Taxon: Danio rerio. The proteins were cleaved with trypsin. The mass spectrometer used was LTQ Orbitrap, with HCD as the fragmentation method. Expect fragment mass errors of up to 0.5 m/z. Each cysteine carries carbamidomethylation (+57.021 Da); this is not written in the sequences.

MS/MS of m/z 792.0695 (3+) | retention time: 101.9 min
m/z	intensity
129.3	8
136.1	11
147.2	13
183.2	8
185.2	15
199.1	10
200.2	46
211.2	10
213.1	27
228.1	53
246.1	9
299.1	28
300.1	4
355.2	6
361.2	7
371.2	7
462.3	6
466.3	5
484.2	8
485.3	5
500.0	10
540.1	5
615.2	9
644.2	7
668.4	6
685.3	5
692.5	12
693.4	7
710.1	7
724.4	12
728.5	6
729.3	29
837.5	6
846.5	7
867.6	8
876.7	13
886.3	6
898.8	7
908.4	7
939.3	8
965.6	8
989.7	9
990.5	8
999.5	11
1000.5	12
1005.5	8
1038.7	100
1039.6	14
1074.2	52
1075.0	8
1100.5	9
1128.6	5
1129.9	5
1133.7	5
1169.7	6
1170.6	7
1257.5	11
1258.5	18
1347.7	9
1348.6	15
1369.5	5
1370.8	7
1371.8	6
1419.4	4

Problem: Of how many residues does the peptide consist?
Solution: It has 21 residues.

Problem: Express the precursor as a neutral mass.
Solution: Using (m/z − 1.00728) × 3, the mass is 2373.187 Da.

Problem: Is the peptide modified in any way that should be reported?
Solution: No.

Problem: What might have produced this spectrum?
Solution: NLAPTWDDLSQKEFPGLTDVK
Posterior probability: 99%

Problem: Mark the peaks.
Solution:
147.2: y1
200.2: a2
211.2: b2-NH3
228.1: b2
246.1: y2
299.1: b3
361.2: y3
462.3: y4
615.2: y6-NH3
685.3: b12^2
729.3: y7
837.5: y15-H2O^2
846.5: y15^2
876.7: y8
939.3: y16^2
989.7: y17^2
1005.5: y9
1038.7: y18^2
1074.2: y19^2
1133.7: y10
1348.6: y12
1369.5: b12

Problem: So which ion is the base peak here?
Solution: m/z: 1038.7 | Ion: y18^2 | Description: the last 18 residues (PTWDDLSQKEFPGLTDVK), charge 2+

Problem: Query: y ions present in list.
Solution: y1, y2, y3, y4, y7, y8, y9, y10, y12, y15, y16, y17, y18 and y19.

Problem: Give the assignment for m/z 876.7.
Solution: The ion y8 accounts for m/z 876.7: the last 8 residues (FPGLTDVK), charge 1+.

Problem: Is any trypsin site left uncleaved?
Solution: The enzyme failed to cut after K12, giving a count of 1.